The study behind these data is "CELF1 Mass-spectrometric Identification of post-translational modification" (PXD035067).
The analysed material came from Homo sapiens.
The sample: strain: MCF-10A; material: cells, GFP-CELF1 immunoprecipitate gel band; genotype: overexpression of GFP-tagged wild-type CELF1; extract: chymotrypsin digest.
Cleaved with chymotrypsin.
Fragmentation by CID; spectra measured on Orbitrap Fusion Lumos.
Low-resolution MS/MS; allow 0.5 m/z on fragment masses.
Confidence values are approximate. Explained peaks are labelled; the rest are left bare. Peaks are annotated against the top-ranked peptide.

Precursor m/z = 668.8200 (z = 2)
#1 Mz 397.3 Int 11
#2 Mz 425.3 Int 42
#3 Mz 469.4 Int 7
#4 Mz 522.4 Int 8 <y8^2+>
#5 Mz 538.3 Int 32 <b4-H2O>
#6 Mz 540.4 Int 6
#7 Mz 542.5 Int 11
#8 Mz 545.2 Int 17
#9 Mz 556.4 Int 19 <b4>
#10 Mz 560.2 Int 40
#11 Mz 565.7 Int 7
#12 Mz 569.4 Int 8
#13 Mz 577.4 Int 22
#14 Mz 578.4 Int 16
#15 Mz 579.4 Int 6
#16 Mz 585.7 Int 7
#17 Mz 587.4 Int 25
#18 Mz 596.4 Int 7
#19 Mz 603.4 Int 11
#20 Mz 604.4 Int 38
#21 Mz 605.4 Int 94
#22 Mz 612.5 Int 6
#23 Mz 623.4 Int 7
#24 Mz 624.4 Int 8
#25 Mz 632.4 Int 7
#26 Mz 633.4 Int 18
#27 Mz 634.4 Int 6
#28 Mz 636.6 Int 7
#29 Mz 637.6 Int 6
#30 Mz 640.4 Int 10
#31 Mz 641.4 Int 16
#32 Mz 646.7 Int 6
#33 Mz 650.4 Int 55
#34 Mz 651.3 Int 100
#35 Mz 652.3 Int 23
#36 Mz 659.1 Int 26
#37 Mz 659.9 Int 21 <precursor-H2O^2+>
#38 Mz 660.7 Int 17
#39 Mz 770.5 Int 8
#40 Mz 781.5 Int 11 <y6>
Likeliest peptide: RHFDETVNRY - possible, 50%